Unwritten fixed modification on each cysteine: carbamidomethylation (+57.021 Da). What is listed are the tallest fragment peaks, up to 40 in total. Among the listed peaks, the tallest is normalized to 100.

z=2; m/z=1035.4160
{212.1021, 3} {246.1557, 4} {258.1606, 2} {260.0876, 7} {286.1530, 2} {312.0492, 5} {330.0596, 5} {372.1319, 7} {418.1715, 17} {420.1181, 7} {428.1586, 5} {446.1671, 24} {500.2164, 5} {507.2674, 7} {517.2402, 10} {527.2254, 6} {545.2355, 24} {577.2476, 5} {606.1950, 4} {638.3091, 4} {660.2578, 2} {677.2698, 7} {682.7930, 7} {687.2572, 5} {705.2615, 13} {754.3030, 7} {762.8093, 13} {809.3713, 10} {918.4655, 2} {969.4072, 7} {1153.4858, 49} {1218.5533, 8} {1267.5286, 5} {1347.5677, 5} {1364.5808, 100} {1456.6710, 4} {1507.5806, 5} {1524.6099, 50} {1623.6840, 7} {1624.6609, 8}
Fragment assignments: 1364.5808 [y12], 1524.6099 [y13], 1153.4858 [y10], 545.2355 [b5], 446.1671 [b4], 418.1715 [a4], 705.2615 [b6], 762.8093 [y13 2+], 517.2402 [a5], 809.3713 [y7], 677.2698 [a6], 372.1319 [internal-CPN], 754.3030 [y13-NH3 2+], 682.7930 [y12 2+], 507.2674 [y4], 1623.6840 [y14], 260.0876 [b3], 969.4072 [y8], 527.2254 [b5-H2O], 1267.5286 [y11], 428.1586 [b4-H2O], 577.2476 [y10 2+], 687.2572 [b6-H2O], 1507.5806 [y13-NH3], 246.1557 [y2], 638.3091 [y5], 212.1021 [internal-PN], 258.1606 [internal-WV-CO], 286.1530 [internal-WV]
Match: SGDWVCPNPSCGNMNFAR at M+1 (fairly high)
Modified residues: only the fixed ones
Elemental formula: C85H125N27O28S3
Calculated mass: 2067.8350 Da
Intensity explained: 88%
Cleavages seen: 11 of 17
Source protein: TATA-binding protein-associated factor 2N (TAF15, Q92804)
Species: Homo sapiens
Neutral mass: 2068.817 Da (M+1 peak)

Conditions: Sample from Homo sapiens. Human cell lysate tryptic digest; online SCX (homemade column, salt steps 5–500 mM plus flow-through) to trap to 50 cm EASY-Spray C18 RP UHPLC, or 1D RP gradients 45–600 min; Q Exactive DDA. Conditions of this sample: material: cell lysate tryptic digest; method: 1D RP UHPLC-MS/MS, 180 min gradient. Digested with trypsin. Fragmentation | HCD.